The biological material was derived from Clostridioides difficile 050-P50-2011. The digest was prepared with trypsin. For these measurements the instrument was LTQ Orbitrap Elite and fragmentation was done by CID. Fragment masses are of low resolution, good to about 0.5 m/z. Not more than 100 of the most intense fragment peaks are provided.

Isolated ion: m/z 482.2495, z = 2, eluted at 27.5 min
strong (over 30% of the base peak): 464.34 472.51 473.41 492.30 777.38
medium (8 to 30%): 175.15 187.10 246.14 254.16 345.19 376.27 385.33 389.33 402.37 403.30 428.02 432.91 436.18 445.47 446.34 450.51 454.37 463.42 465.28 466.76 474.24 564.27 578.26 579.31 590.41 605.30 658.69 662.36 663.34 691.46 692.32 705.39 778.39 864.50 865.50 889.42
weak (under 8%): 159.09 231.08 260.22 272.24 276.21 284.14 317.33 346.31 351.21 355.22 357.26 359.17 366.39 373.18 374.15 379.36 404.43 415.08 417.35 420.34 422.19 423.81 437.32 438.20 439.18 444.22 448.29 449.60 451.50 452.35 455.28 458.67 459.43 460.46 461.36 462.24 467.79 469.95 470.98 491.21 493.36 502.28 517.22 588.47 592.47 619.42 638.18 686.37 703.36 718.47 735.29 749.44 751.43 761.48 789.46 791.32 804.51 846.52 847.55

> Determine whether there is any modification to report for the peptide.
Yes, it has oxidation on M6.

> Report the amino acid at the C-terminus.
Residue: arginine (R).

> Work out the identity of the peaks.
y1 +R at 175.15; y2 +A at 246.14; y3 +V at 345.19; y4 +M[Oxidation] at 492.30; y5 +I at 605.30; y6 +G at 662.36; y7 +D at 777.38; y7++ at 389.33; y8 +S at 864.50; y8++ at 432.91; b2 +VS at 187.10; b4 +DG at 359.17; b6 +IM[Oxidation] at 619.42; b7 +V at 718.47; b8 +A at 789.46; y8-H2O at 846.52; b3-H2O at 284.14; a2 at 159.09; precursor-H2O++ at 473.41; y4 iso1 at 493.36; y6 iso1 at 663.34; y7 iso1 at 778.39; y8 iso1 at 865.50

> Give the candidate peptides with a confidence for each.
VSDGIM[Oxidation]VAR
Est. probability: 0.99
Close rivals: -

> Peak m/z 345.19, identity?
Identity of m/z 345.19: y3 - the last 3 residues (VAR), charge 1+.

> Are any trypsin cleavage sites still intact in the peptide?
No, none.